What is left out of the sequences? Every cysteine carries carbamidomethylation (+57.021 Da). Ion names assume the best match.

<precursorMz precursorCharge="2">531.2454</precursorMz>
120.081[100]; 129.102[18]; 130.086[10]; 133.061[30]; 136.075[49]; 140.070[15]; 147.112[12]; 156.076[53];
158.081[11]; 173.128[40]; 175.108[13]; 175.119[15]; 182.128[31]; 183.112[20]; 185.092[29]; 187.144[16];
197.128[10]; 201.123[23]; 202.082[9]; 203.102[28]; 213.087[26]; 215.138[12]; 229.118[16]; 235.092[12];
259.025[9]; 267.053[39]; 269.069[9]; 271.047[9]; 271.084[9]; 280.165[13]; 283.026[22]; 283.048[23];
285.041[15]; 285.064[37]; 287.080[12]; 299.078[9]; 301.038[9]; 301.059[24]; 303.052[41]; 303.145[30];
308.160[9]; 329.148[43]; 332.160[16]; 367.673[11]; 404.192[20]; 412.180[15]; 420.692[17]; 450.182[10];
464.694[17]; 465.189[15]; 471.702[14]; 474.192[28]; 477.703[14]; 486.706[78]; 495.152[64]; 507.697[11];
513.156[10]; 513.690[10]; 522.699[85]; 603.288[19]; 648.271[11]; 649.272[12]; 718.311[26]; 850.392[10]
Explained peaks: 120.081 imm(F), 156.076 y1, 203.102 a2, 213.087 b2-H2O, 303.145 y2, 404.192 y3, 603.288 y5, 718.311 y6
Interpretation: ETLDAQTFH
Match probability: 80%
Also possible: none

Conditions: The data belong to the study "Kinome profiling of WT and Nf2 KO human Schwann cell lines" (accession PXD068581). The sample originates from Homo sapiens. Experimental condition: strain: hTERT ipn02.3 2lambda Schwann cell line; material: cultured Schwann cells; genotype: NF2 knockout; clone: NF2 knockout clone 3; medium: DMEM with 10% fetal bovine serum; extract: multiplexed kinase inhibitor bead (MIB) enrichment. Proteolysis was carried out with trypsin. These are HCD spectra acquired on Q Exactive HF.